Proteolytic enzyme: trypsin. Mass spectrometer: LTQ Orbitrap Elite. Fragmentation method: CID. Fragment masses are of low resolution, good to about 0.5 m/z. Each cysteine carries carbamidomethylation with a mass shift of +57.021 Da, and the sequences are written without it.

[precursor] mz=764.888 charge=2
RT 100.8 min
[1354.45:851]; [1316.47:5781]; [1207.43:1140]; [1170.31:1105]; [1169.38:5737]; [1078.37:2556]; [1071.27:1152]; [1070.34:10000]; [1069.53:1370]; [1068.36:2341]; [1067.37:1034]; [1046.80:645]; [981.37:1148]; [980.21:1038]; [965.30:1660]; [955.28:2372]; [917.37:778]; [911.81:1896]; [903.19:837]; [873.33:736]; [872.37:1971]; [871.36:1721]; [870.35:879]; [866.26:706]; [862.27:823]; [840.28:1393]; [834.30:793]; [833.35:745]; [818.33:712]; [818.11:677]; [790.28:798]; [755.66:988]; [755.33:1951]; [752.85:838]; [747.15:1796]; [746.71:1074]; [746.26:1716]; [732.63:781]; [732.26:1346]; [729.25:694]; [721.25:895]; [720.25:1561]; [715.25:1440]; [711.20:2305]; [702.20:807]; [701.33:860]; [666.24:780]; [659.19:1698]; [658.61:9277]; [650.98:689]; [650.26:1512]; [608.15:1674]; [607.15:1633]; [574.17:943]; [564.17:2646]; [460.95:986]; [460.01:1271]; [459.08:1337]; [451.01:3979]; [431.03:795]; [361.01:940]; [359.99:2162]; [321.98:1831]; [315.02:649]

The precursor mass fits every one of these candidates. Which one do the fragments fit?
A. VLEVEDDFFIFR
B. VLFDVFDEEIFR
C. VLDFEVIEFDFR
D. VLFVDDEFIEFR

VLFVDDEFIEFR, listed as D.

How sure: 99%
Fragment annotation: 321.98 is y2, 359.99 is b3, 431.03 is a4, 451.01 is y3, 459.08 is b4, 564.17 is y4, 574.17 is b5, 658.61 is y10^2, 711.20 is y5, 715.25 is y11^2, 755.66 is precursor-H2O^2, 790.28 is a7, 818.33 is b7, 840.28 is y6, 955.28 is y7, 965.30 is b8, 1070.34 is y8, 1071.27 is y8 M+1, 1078.37 is b9, 1169.38 is y9, 1170.31 is y9 M+1, 1207.43 is b10, 1316.47 is y10, 1354.45 is b11